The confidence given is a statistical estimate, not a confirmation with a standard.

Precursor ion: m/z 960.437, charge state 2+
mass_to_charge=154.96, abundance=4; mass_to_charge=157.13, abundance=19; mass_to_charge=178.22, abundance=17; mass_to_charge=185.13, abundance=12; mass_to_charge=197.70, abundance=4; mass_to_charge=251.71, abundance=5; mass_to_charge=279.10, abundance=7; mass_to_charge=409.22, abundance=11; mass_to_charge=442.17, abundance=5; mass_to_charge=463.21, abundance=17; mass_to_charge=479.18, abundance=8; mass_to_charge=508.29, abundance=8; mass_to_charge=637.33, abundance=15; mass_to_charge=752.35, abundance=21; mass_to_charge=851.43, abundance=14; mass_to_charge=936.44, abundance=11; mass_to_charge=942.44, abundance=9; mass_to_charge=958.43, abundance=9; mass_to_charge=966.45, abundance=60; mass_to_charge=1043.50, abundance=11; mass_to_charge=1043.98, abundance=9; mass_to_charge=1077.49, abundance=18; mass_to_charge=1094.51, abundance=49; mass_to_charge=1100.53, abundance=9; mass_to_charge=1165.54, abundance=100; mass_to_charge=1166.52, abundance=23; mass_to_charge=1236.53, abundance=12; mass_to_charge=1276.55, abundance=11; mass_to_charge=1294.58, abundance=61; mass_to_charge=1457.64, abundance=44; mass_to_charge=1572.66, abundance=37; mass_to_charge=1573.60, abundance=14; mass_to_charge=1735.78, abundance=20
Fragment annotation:
409.22,y3+ +SFR
508.29,y4+ +V
637.33,y5+ +E
752.35,y6+ +D
851.43,y7+ +V
966.45,y8+ +D
1094.51,y9+ +Q
1165.54,y10+ +A
1294.58,y11+ +E
1457.64,y12+ +Y
1572.66,y13+ +D
185.13,b2+ +AI
463.21,b4+ +YD
1077.49,y9-NH3+
1276.55,y11-H2O+
157.13,a2+
279.10,internal YD
479.18,internal DYEA
Shortlist:
1) AIYDYEAQDVDEVSFR - 99%
Mods: none
Formula: C85H122N20O31
Theoretical neutral mass: 1918.8585 Da
Cleavages seen: 12 of 15
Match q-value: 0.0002
From protein: LIM and SH3 domain protein Lasp (Lasp, Q8I7C3)
Position in protein: 603-618
Precursor neutral mass: 1918.859 Da
Residues whose order the peaks leave open: A1-I2, S14-R16

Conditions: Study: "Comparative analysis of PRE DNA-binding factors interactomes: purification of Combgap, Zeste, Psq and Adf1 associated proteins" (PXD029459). The sample analysed here came from Drosophila melanogaster. Sample details: strain: S2 cells; material: nuclear extract; extract: immunoprecipitation eluate. Digestion of the proteins employed trypsin. Tandem mass spectra were obtained on Orbitrap Fusion Lumos.